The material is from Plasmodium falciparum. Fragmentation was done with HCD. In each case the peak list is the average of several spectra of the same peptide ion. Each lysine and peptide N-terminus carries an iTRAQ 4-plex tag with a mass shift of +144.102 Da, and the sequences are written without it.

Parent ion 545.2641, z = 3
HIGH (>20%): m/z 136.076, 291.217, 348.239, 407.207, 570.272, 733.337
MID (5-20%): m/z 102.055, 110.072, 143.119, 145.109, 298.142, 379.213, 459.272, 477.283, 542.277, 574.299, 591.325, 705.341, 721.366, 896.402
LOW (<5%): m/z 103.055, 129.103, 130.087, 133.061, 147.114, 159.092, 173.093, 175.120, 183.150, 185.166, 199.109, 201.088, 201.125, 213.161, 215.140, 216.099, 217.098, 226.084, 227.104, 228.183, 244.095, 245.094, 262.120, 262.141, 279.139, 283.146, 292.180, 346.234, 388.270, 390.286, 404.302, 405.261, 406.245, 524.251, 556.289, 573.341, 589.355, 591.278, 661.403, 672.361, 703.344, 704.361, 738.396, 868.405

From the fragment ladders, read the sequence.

Precursor (3+) at m/z 545.2641: neutral mass 1632.770 Da.

The y ions, taken from the C-terminus, build up from water plus a proton (19.018):
y1 291.217: +272.199 = K(+144.10)
y2 348.239: +57.022 = G
y3 477.283: +129.044 = E
y4 591.325: +114.042 = N
y5 738.396: +147.071 = F
Gap between the last y ion and the whole peptide (MH+): 895.38 = a gap, not read here

b-ion series, N-terminus onward, starting at 1.007 (a proton):
b1 292.180: +291.173 = F with the terminal +144.10
b2 407.207: +115.027 = D
b3 570.272: +163.065 = Y
b4 733.337: +163.065 = Y
b5 896.402: +163.065 = Y

The assignment is FDYYYFNEGK, and calculation gives its mass as 1632.770 Da.

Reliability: 0.99
Ions assigned: {"102.055": "imm. E", "136.076": "imm. Y", "145.109": "whole tag", "216.099": "internal-NE-CO", "226.084": "internal-NE-H2O", "244.095": "internal-NE", "262.120": "internal-FN", "291.217": "y1", "292.180": "b1", "348.239": "y2", "379.213": "a2", "407.207": "b2", "459.272": "y3-H2O", "477.283": "y3", "524.251": "y7-NH3²⁺", "542.277": "a3", "570.272": "b3", "574.299": "y4-NH3", "591.325": "y4", "705.341": "a4", "721.366": "y5-NH3", "733.337": "b4", "738.396": "y5", "868.405": "a5", "896.402": "b5"}